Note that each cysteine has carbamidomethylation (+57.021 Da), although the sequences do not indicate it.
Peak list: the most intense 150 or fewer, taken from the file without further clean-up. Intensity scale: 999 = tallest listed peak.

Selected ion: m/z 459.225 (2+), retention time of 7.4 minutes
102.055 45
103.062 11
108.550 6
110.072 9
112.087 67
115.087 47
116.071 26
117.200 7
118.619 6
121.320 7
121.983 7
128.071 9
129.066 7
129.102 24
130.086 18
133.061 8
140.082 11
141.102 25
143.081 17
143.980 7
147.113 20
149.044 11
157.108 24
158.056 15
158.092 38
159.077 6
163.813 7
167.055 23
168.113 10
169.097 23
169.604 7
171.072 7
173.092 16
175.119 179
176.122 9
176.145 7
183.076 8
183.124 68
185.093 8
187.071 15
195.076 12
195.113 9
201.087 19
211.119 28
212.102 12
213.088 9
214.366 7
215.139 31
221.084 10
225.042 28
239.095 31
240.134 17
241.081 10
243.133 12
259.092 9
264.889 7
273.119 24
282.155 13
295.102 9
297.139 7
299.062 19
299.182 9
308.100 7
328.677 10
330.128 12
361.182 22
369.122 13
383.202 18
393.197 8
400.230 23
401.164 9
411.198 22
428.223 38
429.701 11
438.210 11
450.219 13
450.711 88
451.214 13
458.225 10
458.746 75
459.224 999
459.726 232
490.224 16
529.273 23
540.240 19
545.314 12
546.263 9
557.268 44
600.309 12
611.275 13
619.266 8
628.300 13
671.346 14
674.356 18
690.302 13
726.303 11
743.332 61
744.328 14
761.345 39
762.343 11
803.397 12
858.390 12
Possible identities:
1. RAAEEADR 0.99
Modifications: none; Elemental formula: C35H60N14O15; Theoretical neutral mass: 916.4363 Da; Share of listed intensity explained: 68%; Bond coverage: 7 of 7; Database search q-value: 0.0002; Organism: Brugia malayi; Precursor neutral mass: 916.435 Da; Order taken from the database: none
Ions assigned: 459.224 = precursor^2; 459.726 = precursor^2 iso1; 175.119 = y1; 450.711 = precursor-17^2; 112.087 = imm. R-17; 743.332 = b7; 102.055 = imm. E; 557.268 = b5; 761.345 = y7; 158.092 = y1-17; 428.223 = b4; 211.119 = b2-17; 157.108 = y1-18; 273.119 = y2-17; 400.230 = a4; 529.273 = a5; 411.198 = b4-17; 361.182 = y3; 540.240 = b5-17; 490.224 = y4; 690.302 = y6; 628.300 = b6; 451.214 = precursor-17^2 iso1; 611.275 = b6-17; 450.219 = precursor-18^2; 282.155 = b3-17; 330.128 = internal AEE; 600.309 = a6; 726.303 = b7-17; 762.343 = y7 iso1; 401.164 = internal AAEE; 176.122 = y1 iso1; 299.182 = b3; 619.266 = y5

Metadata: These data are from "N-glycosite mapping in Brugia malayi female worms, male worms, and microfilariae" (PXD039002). Taxonomy: Brugia malayi. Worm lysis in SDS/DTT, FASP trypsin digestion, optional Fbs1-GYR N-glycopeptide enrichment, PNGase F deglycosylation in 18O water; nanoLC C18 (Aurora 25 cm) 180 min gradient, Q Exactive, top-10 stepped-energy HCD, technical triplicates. Recorded for this sample: material: whole worms; time: adult male; treatment: PNGase F deglycosylation in 18O water; extract: total tryptic peptides (no enrichment). The digest was prepared with trypsin. The data come from Q Exactive.